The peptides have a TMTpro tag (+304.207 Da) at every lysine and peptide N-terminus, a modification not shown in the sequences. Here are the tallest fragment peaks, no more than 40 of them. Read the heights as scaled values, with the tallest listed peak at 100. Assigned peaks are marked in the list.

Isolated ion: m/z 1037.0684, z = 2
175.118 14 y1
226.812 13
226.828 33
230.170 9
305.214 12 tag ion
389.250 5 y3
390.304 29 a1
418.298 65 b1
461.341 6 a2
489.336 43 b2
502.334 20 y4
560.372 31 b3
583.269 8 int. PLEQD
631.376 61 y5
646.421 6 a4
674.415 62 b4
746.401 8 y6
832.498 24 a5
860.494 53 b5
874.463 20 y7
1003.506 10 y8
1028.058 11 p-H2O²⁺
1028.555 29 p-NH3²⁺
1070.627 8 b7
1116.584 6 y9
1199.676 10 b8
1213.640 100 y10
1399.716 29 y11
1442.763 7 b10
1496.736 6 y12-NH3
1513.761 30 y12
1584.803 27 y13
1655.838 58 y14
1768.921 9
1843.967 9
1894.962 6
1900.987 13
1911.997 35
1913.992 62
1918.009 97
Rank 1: LAANWPLEQDELLTR
How sure: 0.99
PTMs: only the fixed ones
Molecular formula: C87[13C]7H150N22[15N]2O28
Mass error: -0.2 ppm
Explained intensity: 74%
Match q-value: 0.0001
Observed mass: 2072.122 Da
Residues the ladder does not order: L13-T14

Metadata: Protease used: trypsin. Instrument used: Orbitrap Fusion Lumos.